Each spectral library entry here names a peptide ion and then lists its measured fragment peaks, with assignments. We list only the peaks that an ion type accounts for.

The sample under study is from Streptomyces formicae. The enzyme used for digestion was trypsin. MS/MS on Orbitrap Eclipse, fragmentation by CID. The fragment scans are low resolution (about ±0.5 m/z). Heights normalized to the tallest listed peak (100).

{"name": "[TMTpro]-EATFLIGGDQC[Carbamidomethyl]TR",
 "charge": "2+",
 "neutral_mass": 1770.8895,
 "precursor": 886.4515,
 "mz": [434.26, 505.26, 546.29, 564.28, 606.37, 735.32, 736.32, 753.43, 776.22, 793.36, 866.50, 867.59, 877.54, 906.46, 979.61, 1019.55, 1036.64, 1166.61, 1208.72, 1267.58, 1338.66, 1339.61, 1597.76],
 "intensity": [33, 13, 11, 85, 17, 9, 13, 32, 11, 67, 49, 7, 24, 33, 69, 24, 17, 29, 100, 30, 58, 10, 7],
 "annotation": ["b(1)", "b(2)", "y(4)-H2O", "y(4)", "b(3)", "b(4)-H2O", "y(6)", "b(4)", "y(7)-NH3", "y(7)", "b(5)", "b(5) isotope", "precursor-H2O 2+", "y(8)", "b(6)", "y(9)", "b(7)", "y(10)", "b(9)", "y(11)", "y(12)", "y(12) isotope", "b(12)"]}
Confidence in the match: 99%

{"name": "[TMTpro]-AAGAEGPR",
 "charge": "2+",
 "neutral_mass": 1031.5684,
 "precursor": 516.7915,
 "mz": [255.13, 312.16, 329.14, 376.25, 507.70, 657.31, 704.39, 761.41],
 "intensity": [9, 13, 83, 10, 100, 10, 100, 12],
 "annotation": ["y(2)-NH3", "y(3)-NH3", "y(3)", "b(1)", "precursor-H2O 2+", "y(7)", "b(5)", "b(6)"]}
Confidence in the match: 95%

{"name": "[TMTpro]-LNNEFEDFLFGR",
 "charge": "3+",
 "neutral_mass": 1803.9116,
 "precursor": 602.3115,
 "mz": [232.10, 379.17, 388.29, 492.25, 515.73, 526.25, 532.27, 583.69, 639.39, 646.38, 657.28, 713.85, 754.36, 775.45, 787.40, 883.39, 1030.44],
 "intensity": [22, 88, 68, 41, 32, 31, 18, 18, 23, 16, 52, 100, 44, 66, 38, 40, 21],
 "annotation": ["y(2)", "y(3)", "b(4) 2+", "y(4)", "y(8) 2+", "b(6) 2+", "b(2)", "b(7) 2+", "y(5)", "b(3)", "b(8) 2+", "b(9) 2+", "y(6)", "b(4)", "b(10) 2+", "y(7)", "y(8)"]}
Confidence in the match: 99%

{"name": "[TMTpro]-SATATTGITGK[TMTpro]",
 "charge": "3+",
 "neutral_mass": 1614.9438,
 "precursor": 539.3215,
 "mz": [438.70, 447.77, 451.33, 452.33, 504.30, 508.33, 527.24, 533.37, 554.81, 574.32, 583.30, 609.36, 610.23, 635.40, 837.47, 894.45],
 "intensity": [18, 15, 21, 4, 100, 82, 13, 24, 100, 23, 6, 44, 9, 4, 3, 10],
 "annotation": ["b(7)-H2O 2+", "b(7) 2+", "y(1)", "y(1) isotope", "b(8) 2+", "y(2)", "y(8) 2+", "precursor-H2O 3+", "b(9) 2+", "b(10)-H2O 2+", "b(10) 2+", "y(3)", "y(3) isotope", "b(4)", "b(6)", "b(7)"]}
Confidence in the match: 99%